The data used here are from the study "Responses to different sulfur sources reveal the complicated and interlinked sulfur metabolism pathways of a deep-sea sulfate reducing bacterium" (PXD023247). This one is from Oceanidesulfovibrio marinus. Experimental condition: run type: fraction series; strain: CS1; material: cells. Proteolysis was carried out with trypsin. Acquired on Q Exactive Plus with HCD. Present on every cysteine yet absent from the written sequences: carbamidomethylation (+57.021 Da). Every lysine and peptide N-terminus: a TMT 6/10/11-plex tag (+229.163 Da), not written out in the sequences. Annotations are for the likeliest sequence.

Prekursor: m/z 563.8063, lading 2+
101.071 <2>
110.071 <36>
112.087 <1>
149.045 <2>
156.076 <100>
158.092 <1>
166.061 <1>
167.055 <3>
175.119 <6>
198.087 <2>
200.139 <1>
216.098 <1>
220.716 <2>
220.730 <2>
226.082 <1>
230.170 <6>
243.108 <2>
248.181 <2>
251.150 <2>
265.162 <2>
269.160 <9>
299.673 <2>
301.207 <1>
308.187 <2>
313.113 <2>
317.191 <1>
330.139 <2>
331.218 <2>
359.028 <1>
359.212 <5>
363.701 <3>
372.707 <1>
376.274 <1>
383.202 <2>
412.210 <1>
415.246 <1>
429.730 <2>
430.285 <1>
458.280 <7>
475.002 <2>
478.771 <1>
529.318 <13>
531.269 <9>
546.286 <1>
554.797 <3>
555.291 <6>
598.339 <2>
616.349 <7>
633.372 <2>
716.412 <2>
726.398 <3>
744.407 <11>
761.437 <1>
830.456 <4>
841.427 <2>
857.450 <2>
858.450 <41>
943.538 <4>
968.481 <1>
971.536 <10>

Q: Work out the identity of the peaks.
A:
m/z 156.076: y1
m/z 269.160: y2
m/z 383.202: y3
m/z 359.212: b1
m/z 458.280: b2
m/z 529.318: b3
m/z 616.349: b4
m/z 744.407: b5
m/z 858.450: b6
m/z 971.536: b7
m/z 251.150: y2-18
m/z 598.339: b4-18
m/z 726.398: b5-18
m/z 841.427: b6-17
m/z 331.218: a1
m/z 430.285: a2
m/z 716.412: a5
m/z 830.456: a6
m/z 943.538: a7
m/z 554.797: precursor-18^2
m/z 555.291: precursor-17^2
m/z 198.087: int. SQ-18
m/z 216.098: int. SQ
m/z 243.108: int. QN
m/z 330.139: int. SQN
m/z 101.071: imm(Q)
m/z 110.071: imm(H)
m/z 230.170: whole tag

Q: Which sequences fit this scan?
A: EVASQNIH
Chance of being right: 99%
Could also be: n/a